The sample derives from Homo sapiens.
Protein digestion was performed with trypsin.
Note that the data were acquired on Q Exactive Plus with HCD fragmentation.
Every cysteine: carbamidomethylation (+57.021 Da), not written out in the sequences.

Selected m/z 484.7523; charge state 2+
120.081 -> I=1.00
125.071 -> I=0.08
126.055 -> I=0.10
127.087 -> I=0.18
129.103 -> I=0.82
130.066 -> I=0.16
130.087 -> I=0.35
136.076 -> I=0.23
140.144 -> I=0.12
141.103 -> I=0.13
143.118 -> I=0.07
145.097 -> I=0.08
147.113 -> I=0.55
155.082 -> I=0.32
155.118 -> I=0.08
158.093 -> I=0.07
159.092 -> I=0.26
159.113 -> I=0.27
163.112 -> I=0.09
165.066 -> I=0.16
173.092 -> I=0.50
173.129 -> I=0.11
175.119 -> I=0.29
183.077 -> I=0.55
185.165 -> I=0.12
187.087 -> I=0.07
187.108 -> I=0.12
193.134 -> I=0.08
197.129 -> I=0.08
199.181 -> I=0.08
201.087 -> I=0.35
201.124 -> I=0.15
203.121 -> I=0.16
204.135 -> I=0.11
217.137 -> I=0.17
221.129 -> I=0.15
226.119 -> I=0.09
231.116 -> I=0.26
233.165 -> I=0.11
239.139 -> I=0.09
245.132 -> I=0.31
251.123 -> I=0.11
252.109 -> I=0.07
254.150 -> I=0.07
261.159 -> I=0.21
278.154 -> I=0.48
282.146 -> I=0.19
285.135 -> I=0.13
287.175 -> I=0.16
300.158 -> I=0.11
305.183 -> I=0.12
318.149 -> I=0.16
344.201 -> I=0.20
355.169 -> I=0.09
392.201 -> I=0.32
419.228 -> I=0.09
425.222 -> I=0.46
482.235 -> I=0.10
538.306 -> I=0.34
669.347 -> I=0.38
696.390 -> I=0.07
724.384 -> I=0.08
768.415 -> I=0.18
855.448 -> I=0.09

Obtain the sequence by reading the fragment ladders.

From precursor m/z 484.7523 and charge 2+, the neutral mass comes to 967.490 Da.

For the y series, read from the C-terminus and start from water plus a proton (19.018):
y1 147.113: +128.095 = K
y2 278.154: +131.041 = M
y3 425.222: +147.068 = F
y4 538.306: +113.084 = L/I
y5 669.347: +131.041 = M
y6 768.415: +99.068 = V
y7 855.448: +87.033 = S
Last y ion to MH+: 113.05 = A with the terminal +42.01

b ladder (N-terminus first), start = proton (1.007):
b2 201.087: +200.080 = maybe A + E; order not shown
b3 300.158: +99.071 = V

Match = [+42.0106]-ASVMLFMK, mass (calc.) = 967.487 Da. The mass differences alone cannot distinguish L from I.

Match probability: 85%
Peak identities:
120.081	immonium F
129.103	y1-H2O+
130.087	y1-NH3+
147.113	y1+
159.113	int. SV-CO
173.092	a2+
183.077	b2-H2O+
187.108	int. SV
201.087	b2+
203.121	int. VM-CO
217.137	int. ML-CO
231.116	int. VM
233.165	int. LF-CO
245.132	int. ML
261.159	int. LF
278.154	y2+
282.146	b3-H2O+
300.158	b3+
318.149	int. SVM
344.201	int. VML
392.201	int. MLF
425.222	y3+
538.306	y4+
669.347	y5+
768.415	y6+
855.448	y7+